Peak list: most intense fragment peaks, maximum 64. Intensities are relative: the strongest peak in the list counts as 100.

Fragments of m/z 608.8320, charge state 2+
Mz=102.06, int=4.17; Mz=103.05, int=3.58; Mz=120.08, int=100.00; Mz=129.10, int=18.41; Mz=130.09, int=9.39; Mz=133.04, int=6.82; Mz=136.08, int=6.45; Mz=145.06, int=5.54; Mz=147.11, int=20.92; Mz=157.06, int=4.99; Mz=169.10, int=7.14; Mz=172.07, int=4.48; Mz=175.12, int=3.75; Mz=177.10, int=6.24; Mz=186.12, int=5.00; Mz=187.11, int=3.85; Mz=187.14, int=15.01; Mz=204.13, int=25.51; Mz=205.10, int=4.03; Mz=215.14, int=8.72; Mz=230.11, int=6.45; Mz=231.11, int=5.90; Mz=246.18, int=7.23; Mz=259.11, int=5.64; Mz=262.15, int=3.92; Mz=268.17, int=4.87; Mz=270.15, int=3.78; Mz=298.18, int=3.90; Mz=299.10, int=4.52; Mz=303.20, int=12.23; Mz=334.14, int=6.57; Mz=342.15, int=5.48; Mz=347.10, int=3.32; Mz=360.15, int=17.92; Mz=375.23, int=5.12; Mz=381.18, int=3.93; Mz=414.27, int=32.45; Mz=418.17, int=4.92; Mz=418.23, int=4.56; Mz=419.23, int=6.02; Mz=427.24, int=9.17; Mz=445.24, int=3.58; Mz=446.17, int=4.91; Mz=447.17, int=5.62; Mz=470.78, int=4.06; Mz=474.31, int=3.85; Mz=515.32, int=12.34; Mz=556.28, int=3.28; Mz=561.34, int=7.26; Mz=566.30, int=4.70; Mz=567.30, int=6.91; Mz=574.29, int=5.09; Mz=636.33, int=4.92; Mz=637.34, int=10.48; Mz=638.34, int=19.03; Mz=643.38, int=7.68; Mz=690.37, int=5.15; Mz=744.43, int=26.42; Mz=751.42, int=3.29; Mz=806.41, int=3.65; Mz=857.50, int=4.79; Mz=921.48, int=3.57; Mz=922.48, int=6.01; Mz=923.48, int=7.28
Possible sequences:
- GNSTTLASAPIGK (prob. 0.90)
- GNSTLTASAPIGK (prob. 0.05)
The order of two neighbouring residues is in doubt.
Mods: none
Chemical formula: C51H89N15O19
Calculated monoisotopic mass: 1215.6459 Da
Mass error: +2.9 ppm
Bond coverage: 7 of 12
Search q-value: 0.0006
Protein: Macrophage mannose receptor 1 (LOC106590133, A0A1S3Q8C8)
Residues: 344-356
Precursor neutral mass: 1215.649 Da
Stretches of unproven order: G1-N2, T5-L6, A7-A9, P10-I11
Fragment annotation under the best match: {"y1-H2O": 129.10, "y1-NH3": 130.09, "y1": 147.11, "b2": 172.07, "y2-H2O": 186.12, "y2-NH3": 187.11, "y2": 204.13, "int. ASA": 230.11, "a3": 231.11, "b3": 259.11, "int. PIG": 268.17, "b4-H2O": 342.15, "b4": 360.15, "y4": 414.27, "y10-H2O^2+": 470.78, "b6-H2O": 556.28, "b6": 574.29, "y7": 643.38, "y9": 857.50}

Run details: The origin of the sample is Salmo salar. Sample conditions: material: blood serum. Digestion protease: trypsin. How were the spectra acquired? On Q Exactive, using HCD.